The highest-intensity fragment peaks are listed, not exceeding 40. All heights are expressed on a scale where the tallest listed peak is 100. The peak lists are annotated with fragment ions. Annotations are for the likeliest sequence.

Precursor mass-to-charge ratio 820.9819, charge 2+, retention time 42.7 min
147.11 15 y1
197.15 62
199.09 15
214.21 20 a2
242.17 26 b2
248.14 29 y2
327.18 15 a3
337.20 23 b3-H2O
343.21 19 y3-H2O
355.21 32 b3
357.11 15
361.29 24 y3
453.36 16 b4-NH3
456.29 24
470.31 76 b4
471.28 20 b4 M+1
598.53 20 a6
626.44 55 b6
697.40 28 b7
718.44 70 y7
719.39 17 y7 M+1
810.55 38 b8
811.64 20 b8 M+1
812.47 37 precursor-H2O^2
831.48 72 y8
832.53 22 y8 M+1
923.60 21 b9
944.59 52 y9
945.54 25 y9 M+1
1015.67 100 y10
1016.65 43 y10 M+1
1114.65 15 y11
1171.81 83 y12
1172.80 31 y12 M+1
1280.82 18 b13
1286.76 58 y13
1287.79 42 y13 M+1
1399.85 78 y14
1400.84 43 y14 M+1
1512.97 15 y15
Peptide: KIIDGVAILGNGELTK (prob. 99%)
Modifications: none
Error: -1.0 ppm
Matched intensity: 92%
Bond coverage: 12 of 15
Protein match: Large ribosomal subunit protein uL15 (rplO, B8I7Z8)
Residues: 105-120
Measured neutral mass: 1639.949 Da

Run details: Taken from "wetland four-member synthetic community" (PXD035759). Cell pellets lysed in SDS/DTT buffer at 60 °C, TCA/acetone precipitation, filter-aided sample preparation with Trypsin/LysC digestion; 2D-LC-MS/MS, label-free, on an Orbitrap instrument. Sample conditions: organism: Ruminiclostridium cellulolyticum + Desulfovibrio vulgaris + Methanospirillum hungatei + Methanosaeta concilii; strain: H10 + Hildenborough + JF-1 + GP6; material: cells (quad-culture cell pellet); medium: modified VM medium with 10 g/L cellulose. Proteolytic enzyme: trypsin. Fragment spectra were generated by HCD and measured on LTQ Orbitrap Elite. Expect fragment mass errors of up to 0.5 m/z.